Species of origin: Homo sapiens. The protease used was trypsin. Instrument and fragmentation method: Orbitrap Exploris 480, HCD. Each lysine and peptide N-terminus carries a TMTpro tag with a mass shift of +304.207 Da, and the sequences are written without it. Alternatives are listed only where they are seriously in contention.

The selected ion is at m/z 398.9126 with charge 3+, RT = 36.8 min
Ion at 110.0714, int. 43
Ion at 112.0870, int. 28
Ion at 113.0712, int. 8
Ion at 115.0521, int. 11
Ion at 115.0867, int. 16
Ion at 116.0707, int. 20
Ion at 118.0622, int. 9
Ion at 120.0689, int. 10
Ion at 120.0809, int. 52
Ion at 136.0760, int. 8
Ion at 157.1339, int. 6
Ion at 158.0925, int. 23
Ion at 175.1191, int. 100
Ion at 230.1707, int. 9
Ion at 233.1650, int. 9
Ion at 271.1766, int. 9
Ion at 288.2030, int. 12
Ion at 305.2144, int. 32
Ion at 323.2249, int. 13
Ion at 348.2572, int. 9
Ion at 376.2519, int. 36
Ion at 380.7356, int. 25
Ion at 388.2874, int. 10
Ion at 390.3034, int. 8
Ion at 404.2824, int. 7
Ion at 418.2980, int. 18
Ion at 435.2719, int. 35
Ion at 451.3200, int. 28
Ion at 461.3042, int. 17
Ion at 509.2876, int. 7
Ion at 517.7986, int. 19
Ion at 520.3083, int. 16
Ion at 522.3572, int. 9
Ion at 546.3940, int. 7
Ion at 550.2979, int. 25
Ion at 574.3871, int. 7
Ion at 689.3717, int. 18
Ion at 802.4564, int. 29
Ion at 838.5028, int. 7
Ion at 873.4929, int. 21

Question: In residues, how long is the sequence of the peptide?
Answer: Number of residues: 7.

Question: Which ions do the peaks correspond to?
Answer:
175.1191,y1
288.2030,y2
435.2719,y3
550.2979,y4
376.2519,b1
323.2249,b3²⁺
380.7356,b4²⁺
158.0925,y1-NH3
271.1766,y2-NH3
689.3717,y5-NH3
802.4564,y6-NH3
348.2572,a1
112.0870,imm. R-NH3
120.0809,imm. F
305.2144,tag ion

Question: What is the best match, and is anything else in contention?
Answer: ALRDFLR [99%]